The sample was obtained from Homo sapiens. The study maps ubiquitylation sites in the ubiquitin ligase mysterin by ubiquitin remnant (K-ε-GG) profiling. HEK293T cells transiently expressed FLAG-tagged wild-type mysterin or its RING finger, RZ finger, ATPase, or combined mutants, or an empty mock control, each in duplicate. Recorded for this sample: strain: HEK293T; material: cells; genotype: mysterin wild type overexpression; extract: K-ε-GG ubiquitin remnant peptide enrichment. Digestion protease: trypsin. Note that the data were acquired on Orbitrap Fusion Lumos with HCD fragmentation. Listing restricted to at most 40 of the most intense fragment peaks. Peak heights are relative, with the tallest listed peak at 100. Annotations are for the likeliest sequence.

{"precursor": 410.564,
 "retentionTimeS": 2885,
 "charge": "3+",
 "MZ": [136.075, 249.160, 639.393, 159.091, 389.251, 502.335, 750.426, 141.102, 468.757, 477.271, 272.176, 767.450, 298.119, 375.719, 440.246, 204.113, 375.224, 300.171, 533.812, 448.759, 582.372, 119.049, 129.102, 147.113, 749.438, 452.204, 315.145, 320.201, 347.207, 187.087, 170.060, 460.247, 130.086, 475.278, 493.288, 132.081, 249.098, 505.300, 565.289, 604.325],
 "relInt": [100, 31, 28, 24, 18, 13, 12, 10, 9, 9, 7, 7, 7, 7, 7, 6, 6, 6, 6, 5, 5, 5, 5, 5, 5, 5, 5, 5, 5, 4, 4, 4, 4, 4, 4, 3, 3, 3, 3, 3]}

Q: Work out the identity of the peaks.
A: 147.113 [y1], 389.251 [y2], 502.335 [y3], 639.393 [y4], 320.201 [y4^2+], 767.450 [y5], 477.271 [y6^2+], 533.812 [y7^2+], 129.102 [y1-18], 130.086 [y1-17], 750.426 [y5-17], 375.719 [y5-17^2+], 468.757 [y6-17^2+], 249.160 [a2], 272.176 [int LW-28], 300.171 [int LW], 315.145 [int WQ], 452.204 [int WQH], 493.288 [int HLK[GG]], 565.289 [int LWQH], 136.075 [imm(Y)], 159.091 [imm(W)]

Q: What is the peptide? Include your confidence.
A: YLWQHLK[GG]K, probability 0.99

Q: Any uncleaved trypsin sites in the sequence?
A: None were missed.

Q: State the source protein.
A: E3 ubiquitin-protein ligase RNF213 (RNF213, Q63HN8), residues 589 to 596.